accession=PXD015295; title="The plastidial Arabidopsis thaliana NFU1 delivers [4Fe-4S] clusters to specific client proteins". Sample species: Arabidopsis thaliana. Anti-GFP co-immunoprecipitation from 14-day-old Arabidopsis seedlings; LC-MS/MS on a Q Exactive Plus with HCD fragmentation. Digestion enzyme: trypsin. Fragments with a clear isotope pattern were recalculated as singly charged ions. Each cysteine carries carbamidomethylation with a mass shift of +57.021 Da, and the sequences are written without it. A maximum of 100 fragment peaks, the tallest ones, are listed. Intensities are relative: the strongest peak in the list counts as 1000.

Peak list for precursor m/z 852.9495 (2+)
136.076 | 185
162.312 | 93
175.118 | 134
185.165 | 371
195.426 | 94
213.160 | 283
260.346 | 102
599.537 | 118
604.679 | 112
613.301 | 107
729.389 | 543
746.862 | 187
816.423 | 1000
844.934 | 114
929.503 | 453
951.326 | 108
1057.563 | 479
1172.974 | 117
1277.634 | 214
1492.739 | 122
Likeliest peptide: VITNGYQISPEEAKR
Estimated confidence: confident, 99%
PTMs: none
Elemental formula: C74H121N21O25
Precursor error: +0.1 ppm
Backbone bonds with an ion: 7 of 14
Source protein: 12S seed storage protein CRB (CRB, P15456)
Residues: 418-432
Protein's organism: Arabidopsis thaliana
Cleavage: one end was not made by the enzyme
Order taken from the database: V1-I2, T3-N4, G5-Y6, P10-K14
Peak identities: 136.076 (imm Y), 175.118 (y(1)), 185.165 (a(2)), 213.160 (b(2)), 729.389 (y(6)), 746.862 (y(13)++), 816.423 (y(7)), 929.503 (y(8)), 1057.563 (y(9)), 1277.634 (y(11)), 1492.739 (y(13))